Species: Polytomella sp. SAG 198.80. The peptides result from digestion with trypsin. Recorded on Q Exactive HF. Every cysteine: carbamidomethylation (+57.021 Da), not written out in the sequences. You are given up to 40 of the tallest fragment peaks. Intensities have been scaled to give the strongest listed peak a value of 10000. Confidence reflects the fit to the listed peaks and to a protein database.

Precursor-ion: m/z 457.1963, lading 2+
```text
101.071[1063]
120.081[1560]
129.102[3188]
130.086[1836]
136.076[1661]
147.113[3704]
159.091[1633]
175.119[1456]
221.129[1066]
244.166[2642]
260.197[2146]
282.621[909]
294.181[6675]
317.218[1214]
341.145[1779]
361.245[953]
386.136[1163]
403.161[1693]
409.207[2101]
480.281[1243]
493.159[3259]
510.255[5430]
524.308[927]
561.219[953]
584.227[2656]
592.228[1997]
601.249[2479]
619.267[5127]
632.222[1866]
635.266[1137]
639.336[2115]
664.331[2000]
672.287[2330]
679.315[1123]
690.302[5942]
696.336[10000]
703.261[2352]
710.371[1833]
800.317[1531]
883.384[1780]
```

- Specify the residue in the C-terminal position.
  K = lysine.

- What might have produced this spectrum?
  1) GCWTDFK (confidence 99%)

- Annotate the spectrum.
  696.336: y5; 294.181: y2; 510.255: y4; 147.113: y1; 129.102: y1-H2O; 409.207: y3; 130.086: y1-NH3; 403.161: internal WTD; 159.091: immonium W; 120.081: immonium F; 679.315: y5-NH3

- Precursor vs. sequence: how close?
  The error is -2.1 ppm, given a calculated m/z of 457.1973.

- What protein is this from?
  Glycosyl hydrolase family 13 catalytic domain-containing protein (PPAR00522_LOCUS14248, A0A7S0YJE6, Polytomella parva), residues 745 to 751.

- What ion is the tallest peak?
  At m/z 696.336: y5, corresponding to the last 5 residues (WTDFK), charge 1+.

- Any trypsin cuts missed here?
  Count: 0.